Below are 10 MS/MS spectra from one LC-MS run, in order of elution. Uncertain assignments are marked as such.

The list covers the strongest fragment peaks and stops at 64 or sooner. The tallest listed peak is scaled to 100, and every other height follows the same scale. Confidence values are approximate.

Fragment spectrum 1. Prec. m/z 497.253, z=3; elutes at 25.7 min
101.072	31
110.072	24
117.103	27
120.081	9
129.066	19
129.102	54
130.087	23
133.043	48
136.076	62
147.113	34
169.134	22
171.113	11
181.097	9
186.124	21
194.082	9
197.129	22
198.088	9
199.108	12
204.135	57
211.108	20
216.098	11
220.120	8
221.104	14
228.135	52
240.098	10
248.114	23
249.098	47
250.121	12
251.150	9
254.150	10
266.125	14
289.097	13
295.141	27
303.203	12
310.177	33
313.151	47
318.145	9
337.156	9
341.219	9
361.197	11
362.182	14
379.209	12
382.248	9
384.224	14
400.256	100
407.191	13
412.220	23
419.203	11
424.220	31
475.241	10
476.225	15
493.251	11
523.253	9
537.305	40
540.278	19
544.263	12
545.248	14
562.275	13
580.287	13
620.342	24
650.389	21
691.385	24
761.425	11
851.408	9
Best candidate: VQPTNVC[Carbamidomethyl]AGYPVGK
Probability correct: 0.99
Intensity explained: 54%; Precursor neutral mass: 1488.737 Da
Peaks accounted for:
147.113	y1
204.135	y2
303.203	y3
400.256	y4
620.342	y6
691.385	y7
851.408	y8
228.135	b2
540.278	b5
129.102	y1-H2O
130.087	y1-NH3
186.124	y2-H2O
382.248	y4-H2O
211.108	b2-NH3
523.253	b5-NH3
254.150	int PVG
289.097	int C[Carbamidomethyl]AG
295.141	int PTN-H2O
313.151	int PTN
318.145	int GYP
412.220	int PTNV
101.072	Q immonium
133.043	C(cam) immonium
136.076	Y immonium

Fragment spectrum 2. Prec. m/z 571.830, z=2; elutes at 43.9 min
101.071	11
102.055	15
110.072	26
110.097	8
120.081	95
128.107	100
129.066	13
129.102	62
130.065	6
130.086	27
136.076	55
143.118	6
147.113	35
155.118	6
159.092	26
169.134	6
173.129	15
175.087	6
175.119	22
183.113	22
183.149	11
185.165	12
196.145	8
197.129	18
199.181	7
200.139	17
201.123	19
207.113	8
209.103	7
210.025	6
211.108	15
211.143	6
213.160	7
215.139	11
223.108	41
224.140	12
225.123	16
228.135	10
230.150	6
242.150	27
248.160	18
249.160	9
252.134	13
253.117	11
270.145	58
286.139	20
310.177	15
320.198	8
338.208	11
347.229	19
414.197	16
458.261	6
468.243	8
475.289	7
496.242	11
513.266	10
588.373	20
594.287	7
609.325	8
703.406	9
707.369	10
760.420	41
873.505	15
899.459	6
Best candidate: [Acetyl]-LNIGDLQVTK
Probability correct: 0.90
Intensity explained: 43%; Precursor neutral mass: 1141.645 Da
Peaks accounted for:
147.113	y1
248.160	y2
347.229	y3
475.289	y4
588.373	y5
760.420	y7
873.505	y8
270.145	b2
129.102	y1-H2O
130.086	y1-NH3
230.150	y2-H2O
458.261	y4-NH3
252.134	b2-H2O
253.117	b2-NH3
128.107	a1
242.150	a2
286.139	int IGD
414.197	int GDLQ
101.071	Q immonium

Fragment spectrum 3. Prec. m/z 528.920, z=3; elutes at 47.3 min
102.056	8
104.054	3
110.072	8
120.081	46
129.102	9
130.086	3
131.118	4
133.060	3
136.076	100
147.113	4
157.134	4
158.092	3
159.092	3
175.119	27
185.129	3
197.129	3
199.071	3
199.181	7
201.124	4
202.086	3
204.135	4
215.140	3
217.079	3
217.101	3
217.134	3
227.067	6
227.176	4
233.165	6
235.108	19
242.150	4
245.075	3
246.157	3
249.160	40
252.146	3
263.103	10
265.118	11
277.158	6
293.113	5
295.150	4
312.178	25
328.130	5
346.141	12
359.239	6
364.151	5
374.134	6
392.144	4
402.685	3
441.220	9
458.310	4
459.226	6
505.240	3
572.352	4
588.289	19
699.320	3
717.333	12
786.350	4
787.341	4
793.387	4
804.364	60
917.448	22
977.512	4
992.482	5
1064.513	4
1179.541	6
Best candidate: LYEN[Deamidated]FISEFEHR
Probability correct: 0.50
Alternative assignments: LYENFISEFEHR as its M+1 isotope [0.40]
Precursor neutral mass: 1583.738 Da
Peaks accounted for for the leading candidate:
175.119	y1
312.178	y2
441.220	y3
588.289	y4
717.333	y5
804.364	y6
402.685	y6²⁺
917.448	y7
459.226	y7²⁺
1064.513	y8
1179.541	y9
277.158	b2
158.092	y1-NH3
295.150	y2-NH3
699.320	y5-H2O
786.350	y6-H2O
787.341	y6-NH3
249.160	a2
201.124	int IS
227.067	int EN[Deamidated]-H2O
235.108	int N[Deamidated]F-CO
245.075	int EN[Deamidated]
263.103	int N[Deamidated]F
265.118	int YE-CO
293.113	int YE
346.141	int SEF-H2O
364.151	int SEF
374.134	int EN[Deamidated]F-H2O
392.144	int EN[Deamidated]F
102.056	E immonium
110.072	H immonium
120.081	F immonium
136.076	Y immonium

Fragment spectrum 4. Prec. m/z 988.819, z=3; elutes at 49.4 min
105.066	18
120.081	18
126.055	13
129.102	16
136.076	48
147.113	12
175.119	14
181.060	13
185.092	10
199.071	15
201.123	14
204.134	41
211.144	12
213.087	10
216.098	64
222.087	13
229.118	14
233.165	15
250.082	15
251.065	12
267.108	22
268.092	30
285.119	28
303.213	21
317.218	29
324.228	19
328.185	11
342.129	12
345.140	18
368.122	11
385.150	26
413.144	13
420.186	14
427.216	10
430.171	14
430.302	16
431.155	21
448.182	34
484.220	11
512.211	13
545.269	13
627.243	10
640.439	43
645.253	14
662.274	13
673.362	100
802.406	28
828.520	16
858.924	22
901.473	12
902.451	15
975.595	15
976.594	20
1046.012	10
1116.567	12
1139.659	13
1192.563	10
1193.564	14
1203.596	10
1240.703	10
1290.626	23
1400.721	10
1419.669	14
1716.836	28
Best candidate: [Acetyl]-QNYVDLVSSLSPSLESSSQVEPGTDRK
Probability correct: 0.99
Intensity explained: 54%; Precursor neutral mass: 2963.435 Da
Peaks accounted for:
147.113	y1
303.213	y2
673.362	y6
802.406	y7
901.473	y8
1116.567	y10
1203.596	y11
1290.626	y12
1419.669	y13
1716.836	y16
858.924	y16²⁺
1046.012	y20²⁺
285.119	b2
448.182	b3
662.274	b5
129.102	y1-H2O
267.108	b2-H2O
268.092	b2-NH3
430.171	b3-H2O
431.155	b3-NH3
645.253	b5-NH3
420.186	a3
185.092	int SP
201.123	int SL
216.098	int SQ
229.118	int DL
328.185	int VDL
427.216	int PSLE
136.076	Y immonium

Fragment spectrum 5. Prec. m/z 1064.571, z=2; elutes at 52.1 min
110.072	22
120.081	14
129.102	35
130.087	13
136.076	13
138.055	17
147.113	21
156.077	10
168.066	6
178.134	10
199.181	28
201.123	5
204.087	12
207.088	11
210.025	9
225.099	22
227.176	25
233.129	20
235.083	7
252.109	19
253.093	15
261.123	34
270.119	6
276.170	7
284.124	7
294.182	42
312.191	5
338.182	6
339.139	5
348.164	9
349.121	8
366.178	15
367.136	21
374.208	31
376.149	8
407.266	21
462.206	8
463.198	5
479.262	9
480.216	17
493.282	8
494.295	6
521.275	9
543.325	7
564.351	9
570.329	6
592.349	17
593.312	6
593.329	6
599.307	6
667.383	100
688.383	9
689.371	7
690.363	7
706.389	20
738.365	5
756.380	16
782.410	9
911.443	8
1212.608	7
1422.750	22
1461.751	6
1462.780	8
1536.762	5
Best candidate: LILN[Deamidated]HNPLTTVEDPYLFK
Probability correct: 0.98
Intensity explained: 74%; Precursor neutral mass: 2127.127 Da
Peaks accounted for:
147.113	y1
294.182	y2
407.266	y3
570.329	y4
667.383	y5
782.410	y6
911.443	y7
1212.608	y10
1422.750	y12
227.176	b2
592.349	b5
706.389	b6
1461.751	b13
129.102	y1-H2O
130.087	y1-NH3
276.170	y2-H2O
688.383	b6-H2O
199.181	a2
564.351	a5
201.123	int TV
225.099	int N[Deamidated]H-CO
233.129	int PY-CO
252.109	int HN
253.093	int N[Deamidated]H
261.123	int PY
312.191	int PLT
366.178	int LN[Deamidated]H
367.136	int N[Deamidated]HN
374.208	int PYL
376.149	int DPY
479.262	int ILN[Deamidated]H
521.275	int PYLF
110.072	H immonium
120.081	F immonium
136.076	Y immonium

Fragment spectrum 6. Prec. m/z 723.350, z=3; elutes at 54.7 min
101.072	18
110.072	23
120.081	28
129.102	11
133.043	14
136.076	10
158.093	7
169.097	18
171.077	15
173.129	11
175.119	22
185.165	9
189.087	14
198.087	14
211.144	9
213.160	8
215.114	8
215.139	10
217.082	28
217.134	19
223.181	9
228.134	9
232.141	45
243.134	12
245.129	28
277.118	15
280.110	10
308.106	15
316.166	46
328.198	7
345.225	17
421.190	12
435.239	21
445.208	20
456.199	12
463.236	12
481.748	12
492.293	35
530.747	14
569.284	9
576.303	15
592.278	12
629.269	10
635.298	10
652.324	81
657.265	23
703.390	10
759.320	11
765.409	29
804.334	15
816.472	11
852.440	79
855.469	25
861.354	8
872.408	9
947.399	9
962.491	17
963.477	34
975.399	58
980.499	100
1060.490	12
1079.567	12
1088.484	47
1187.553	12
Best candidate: TDTAMHFGNLVQSIC[Carbamidomethyl]FLGR as its M+1 isotope
Probability correct: 0.90
Intensity explained: 70%; Precursor neutral mass: 2167.028 Da (M+1 peak)
Peaks accounted for:
175.119	y1
232.141	y2
345.225	y3
492.293	y4
652.324	y5
765.409	y6
852.440	y7
980.499	y8
1079.567	y9
217.082	b2
657.265	b6
804.334	b7
861.354	b8
975.399	b9
1088.484	b10
1187.553	b11
158.093	y1-NH3
215.114	y2-NH3
328.198	y3-NH3
635.298	y5-NH3
962.491	y8-H2O
963.477	y8-NH3
481.748	y8-H2O²⁺
189.087	a2
629.269	a6
947.399	a9
1060.490	a10
185.165	int LV-CO
213.160	int LV
228.134	int NL
280.110	int C[Carbamidomethyl]F-CO
308.106	int C[Carbamidomethyl]F
421.190	int IC[Carbamidomethyl]F
456.199	int HFGN
101.072	Q immonium
110.072	H immonium
120.081	F immonium
133.043	C(cam) immonium

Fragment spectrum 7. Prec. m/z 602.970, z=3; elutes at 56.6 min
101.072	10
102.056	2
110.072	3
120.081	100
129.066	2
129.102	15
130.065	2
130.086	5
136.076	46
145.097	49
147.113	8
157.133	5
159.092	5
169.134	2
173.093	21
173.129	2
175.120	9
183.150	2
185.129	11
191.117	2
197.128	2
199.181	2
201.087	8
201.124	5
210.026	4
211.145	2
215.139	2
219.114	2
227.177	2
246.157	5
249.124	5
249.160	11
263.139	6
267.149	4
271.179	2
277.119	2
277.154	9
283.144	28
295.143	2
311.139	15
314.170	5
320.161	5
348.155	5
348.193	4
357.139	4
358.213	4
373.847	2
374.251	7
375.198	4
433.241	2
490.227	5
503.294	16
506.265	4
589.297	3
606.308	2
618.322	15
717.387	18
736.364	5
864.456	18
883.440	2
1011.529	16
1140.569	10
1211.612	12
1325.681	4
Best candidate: TAFYLAEFFVN[Deamidated]EARK
Probability correct: 0.90
Intensity explained: 82%; Precursor neutral mass: 1805.888 Da
Peaks accounted for:
147.113	y1
374.251	y3
503.294	y4
618.322	y5
717.387	y6
864.456	y7
1011.529	y8
506.265	y8²⁺
1140.569	y9
1211.612	y10
606.308	y10²⁺
173.093	b2
320.161	b3
129.102	y1-H2O
130.086	y1-NH3
145.097	a2
157.133	int LA-CO
185.129	int LA
191.117	int AF-CO
201.087	int AE
219.114	int AF
249.124	int EF-CO
249.160	int YL-CO
267.149	int FF-CO
277.119	int EF
277.154	int YL
283.144	int FY-CO
295.143	int FF
311.139	int FY
314.170	int LAE
348.155	int AEF
348.193	int YLA
102.056	E immonium
120.081	F immonium
136.076	Y immonium

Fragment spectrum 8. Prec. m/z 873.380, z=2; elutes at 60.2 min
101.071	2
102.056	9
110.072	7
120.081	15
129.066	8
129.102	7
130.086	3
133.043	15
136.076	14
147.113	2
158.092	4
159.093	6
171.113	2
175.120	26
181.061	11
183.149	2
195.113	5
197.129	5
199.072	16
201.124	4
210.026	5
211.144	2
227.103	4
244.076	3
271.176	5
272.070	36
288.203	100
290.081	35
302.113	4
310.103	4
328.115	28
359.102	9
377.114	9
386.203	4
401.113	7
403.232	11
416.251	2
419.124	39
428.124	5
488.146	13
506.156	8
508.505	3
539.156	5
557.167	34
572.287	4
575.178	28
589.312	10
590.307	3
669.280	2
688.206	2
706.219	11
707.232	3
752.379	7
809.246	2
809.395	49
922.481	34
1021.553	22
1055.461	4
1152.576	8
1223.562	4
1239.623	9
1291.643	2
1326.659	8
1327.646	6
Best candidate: [Carbamyl]-SC[Carbamidomethyl]ESSMVLGYWDIR
Probability correct: 0.90
Intensity explained: 57%; Precursor neutral mass: 1744.745 Da
Peaks accounted for:
175.120	y1
288.203	y2
403.232	y3
589.312	y4
752.379	y5
809.395	y6
922.481	y7
1021.553	y8
1239.623	y10
1326.659	y11
158.092	y1-NH3
271.176	y2-NH3
386.203	y3-NH3
572.287	y4-NH3
171.113	int LG
272.070	int C[Carbamidomethyl]E-H2O
290.081	int C[Carbamidomethyl]E
302.113	int WD
359.102	int C[Carbamidomethyl]ES-H2O
377.114	int C[Carbamidomethyl]ES
102.056	E immonium
133.043	C(cam) immonium
136.076	Y immonium
159.093	W immonium

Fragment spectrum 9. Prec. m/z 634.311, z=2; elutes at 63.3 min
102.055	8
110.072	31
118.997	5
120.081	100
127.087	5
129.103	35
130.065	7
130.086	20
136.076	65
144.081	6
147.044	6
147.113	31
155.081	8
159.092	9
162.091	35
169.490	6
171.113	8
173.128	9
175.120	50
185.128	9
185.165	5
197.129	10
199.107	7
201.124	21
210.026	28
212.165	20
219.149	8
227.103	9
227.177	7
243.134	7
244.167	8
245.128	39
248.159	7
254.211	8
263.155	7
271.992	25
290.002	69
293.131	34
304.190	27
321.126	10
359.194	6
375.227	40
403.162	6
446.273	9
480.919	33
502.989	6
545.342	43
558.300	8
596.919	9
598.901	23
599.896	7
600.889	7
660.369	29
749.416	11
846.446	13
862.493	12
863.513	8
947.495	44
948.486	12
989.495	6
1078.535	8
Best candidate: [Acetyl]-FMTWDVALSR
Probability correct: 0.99
Intensity explained: 37%; Precursor neutral mass: 1266.607 Da
Peaks accounted for:
175.120	y1
446.273	y4
545.342	y5
660.369	y6
846.446	y7
947.495	y8
1078.535	y9
321.126	b2
245.128	y2-NH3
162.091	a1
293.131	a2
403.162	int TWD
120.081	F immonium
159.092	W immonium

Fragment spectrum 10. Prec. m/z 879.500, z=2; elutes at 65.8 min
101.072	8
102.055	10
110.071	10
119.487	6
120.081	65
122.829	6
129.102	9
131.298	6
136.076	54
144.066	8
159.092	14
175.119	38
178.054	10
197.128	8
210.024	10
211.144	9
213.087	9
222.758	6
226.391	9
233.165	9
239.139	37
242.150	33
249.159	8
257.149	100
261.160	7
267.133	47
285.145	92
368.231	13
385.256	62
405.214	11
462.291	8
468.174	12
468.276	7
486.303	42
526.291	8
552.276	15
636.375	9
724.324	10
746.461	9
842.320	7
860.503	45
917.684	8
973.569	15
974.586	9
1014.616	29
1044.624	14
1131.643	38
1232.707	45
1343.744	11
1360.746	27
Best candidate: [Acetyl]-ELIQTSALNFLTPLR
Probability correct: 0.90
Intensity explained: 70%; Precursor neutral mass: 1756.985 Da
Peaks accounted for:
175.119	y1
385.256	y3
486.303	y4
746.461	y6
860.503	y7
973.569	y8
1044.624	y9
1131.643	y10
1232.707	y11
1360.746	y12
285.145	b2
526.291	b4
368.231	y3-NH3
1343.744	y12-NH3
267.133	b2-H2O
144.066	a1
257.149	a2
211.144	int PL
233.165	int FL-CO
242.150	int IQ
261.160	int FL
101.072	Q immonium
102.055	E immonium
120.081	F immonium

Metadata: Taxon: Homo sapiens. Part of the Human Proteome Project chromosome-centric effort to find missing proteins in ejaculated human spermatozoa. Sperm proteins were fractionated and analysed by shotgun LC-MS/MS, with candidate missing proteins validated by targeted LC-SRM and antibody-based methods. Cleavage enzyme: trypsin. Which fragmentation method? HCD.